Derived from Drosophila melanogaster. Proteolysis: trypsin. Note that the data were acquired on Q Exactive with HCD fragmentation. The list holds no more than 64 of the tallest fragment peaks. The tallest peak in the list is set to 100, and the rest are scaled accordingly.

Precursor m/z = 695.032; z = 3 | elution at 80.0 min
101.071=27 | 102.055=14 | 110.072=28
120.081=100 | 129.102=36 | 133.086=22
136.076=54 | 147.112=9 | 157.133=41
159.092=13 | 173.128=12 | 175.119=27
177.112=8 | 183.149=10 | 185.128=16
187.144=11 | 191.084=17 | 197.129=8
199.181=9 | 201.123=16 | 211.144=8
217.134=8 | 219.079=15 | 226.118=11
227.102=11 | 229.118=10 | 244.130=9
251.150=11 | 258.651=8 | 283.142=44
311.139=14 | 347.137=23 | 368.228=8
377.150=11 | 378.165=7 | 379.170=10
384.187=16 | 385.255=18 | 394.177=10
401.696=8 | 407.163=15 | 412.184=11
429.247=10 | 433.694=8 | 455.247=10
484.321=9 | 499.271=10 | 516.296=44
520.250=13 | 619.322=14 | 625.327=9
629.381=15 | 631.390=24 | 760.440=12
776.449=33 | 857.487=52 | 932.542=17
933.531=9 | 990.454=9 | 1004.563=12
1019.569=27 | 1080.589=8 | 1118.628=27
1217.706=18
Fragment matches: y(1) +R = 175.119, y(4) +PLM = 516.296, y(4)++ = 258.651, y(5) +L = 629.381, y(6) +F = 776.449, y(8) +GV = 932.542, y(9) +S = 1019.569, y(10) +V = 1118.628, y(11) +V = 1217.706, b(2) +M(+15.99)A = 219.079, b(3) +Q = 347.137, b(7)++ = 377.150, b(8)++ +I = 433.694, y(4)-NH3 = 499.271, a(2) = 191.084, internal VSG-H2O = 226.118, internal VSG = 244.130, internal PGDHI = 520.250, internal PGDHIV = 619.322, immonium Q = 101.071, immonium H = 110.072, immonium F = 120.081
Top hit: M(+15.99)AQPGDHIVVSGVFLPLMR [0.99]
Molecular formula: C93H151N25O25S2
Theoretical neutral mass: 2082.0754 Da
Matched intensity: 43%
Backbone bonds with an ion: 11 of 18
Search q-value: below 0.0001
Protein's organism: Drosophila melanogaster
Observed mass: 2082.074 Da
Residues the ladder does not order: M1-A2, P4-H7, G12-V13, P16-M18